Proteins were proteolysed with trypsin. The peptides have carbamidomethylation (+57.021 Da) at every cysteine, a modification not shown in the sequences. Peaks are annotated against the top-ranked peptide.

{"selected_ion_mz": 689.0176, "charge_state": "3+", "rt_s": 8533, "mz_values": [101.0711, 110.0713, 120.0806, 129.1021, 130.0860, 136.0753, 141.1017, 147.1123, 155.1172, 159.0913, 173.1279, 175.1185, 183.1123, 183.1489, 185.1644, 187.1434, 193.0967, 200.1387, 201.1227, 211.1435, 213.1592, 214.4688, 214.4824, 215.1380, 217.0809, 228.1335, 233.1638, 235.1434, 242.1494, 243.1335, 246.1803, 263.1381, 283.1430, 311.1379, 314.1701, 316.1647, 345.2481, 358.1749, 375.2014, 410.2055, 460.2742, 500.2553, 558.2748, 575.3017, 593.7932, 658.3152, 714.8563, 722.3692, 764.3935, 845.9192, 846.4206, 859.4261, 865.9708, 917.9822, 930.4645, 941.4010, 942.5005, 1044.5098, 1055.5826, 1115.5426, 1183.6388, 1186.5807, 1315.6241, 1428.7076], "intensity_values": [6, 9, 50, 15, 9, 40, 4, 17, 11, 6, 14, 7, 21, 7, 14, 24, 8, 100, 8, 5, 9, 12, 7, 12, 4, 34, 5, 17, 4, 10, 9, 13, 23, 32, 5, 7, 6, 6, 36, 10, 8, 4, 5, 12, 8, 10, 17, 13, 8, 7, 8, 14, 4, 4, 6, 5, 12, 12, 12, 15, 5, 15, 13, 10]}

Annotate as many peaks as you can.
y1 +K 147.1123; y2 +V 246.1803; y3 +V 345.2481; y3^2+ 173.1279; y4 +D 460.2742; y9 1044.5098; y10 +A 1115.5426; y10^2+ 558.2748; y11 +A 1186.5807; y11^2+ 593.7932; y12 +E 1315.6241; y12^2+ 658.3152; y13 +L 1428.7076; y13^2+ 714.8563; y14^2+ +V 764.3935; y15^2+ +Y 845.9192; b2 +NL 228.1335; b3 +F 375.2014; y1-H2O 129.1021; y1-NH3 130.0860; b3-NH3 358.1749; a2 200.1387; internal VL-CO 185.1644; internal VL 213.1592; internal LE-CO 215.1380; internal YV-CO 235.1434; internal LE 243.1335; internal YV 263.1381; internal FY-CO 283.1430; internal FY 311.1379; internal LEA 314.1701; internal FYV 410.2055; imm. H 110.0713; imm. F 120.0806; imm. Y 136.0753; y15^2+ 13C 846.4206

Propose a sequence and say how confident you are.
- NLFYVLEAADAHFNDVVK [high]

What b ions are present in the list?
b2 and b3.

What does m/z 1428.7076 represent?
The ion observed at m/z 1428.7076 is y13. It represents the last 13 residues (LEAADAHFNDVVK), charge 1+.